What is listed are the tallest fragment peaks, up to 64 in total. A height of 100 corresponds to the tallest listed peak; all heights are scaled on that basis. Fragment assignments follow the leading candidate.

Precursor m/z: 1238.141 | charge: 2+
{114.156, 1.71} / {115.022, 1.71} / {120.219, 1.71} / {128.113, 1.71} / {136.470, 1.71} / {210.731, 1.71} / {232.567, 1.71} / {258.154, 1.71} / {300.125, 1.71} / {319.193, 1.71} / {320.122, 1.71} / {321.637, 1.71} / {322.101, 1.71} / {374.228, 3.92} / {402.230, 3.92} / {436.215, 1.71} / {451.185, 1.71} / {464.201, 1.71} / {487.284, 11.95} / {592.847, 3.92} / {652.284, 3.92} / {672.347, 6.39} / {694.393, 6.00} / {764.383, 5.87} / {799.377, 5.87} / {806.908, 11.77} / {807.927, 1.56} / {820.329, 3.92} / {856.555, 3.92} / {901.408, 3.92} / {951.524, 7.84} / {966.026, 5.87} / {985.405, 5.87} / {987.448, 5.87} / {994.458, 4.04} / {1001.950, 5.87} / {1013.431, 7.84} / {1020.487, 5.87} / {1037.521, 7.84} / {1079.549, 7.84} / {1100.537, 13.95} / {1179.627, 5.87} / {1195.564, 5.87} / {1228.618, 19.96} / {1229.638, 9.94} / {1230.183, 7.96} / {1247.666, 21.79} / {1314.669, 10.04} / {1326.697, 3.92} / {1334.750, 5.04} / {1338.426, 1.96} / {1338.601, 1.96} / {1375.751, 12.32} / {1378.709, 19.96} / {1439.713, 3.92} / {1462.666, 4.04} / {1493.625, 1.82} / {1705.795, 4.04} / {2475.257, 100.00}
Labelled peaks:
b3-H2O: 300.125
y3: 319.193
y5: 487.284
y7: 764.383
b9: 987.448
y10-NH3: 1020.487
y10: 1037.521
b10: 1100.537
b11: 1228.618
precursor-NH3²⁺: 1229.638
y12: 1247.666
y13: 1375.751
precursor: 2475.257
Putative IDs: {"TSETKHDTSLKPISVSYNPATAK": "90%"}
Mods: none | Chemical formula: C107H175N29O38 | Monoisotopic mass: 2474.2653 Da | Backbone bonds with an ion: 7 of 22 | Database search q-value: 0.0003 | Protein: Carbonic anhydrase 1 (CA1, P00915) | Precursor neutral mass: 2474.267 Da

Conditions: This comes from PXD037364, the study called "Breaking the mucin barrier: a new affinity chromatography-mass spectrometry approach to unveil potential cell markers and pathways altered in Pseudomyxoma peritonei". Organisms in this study: Homo sapiens and Trypanosoma cruzi cruzi. enzyme=trypsin. The peptides were measured on TripleTOF 6600.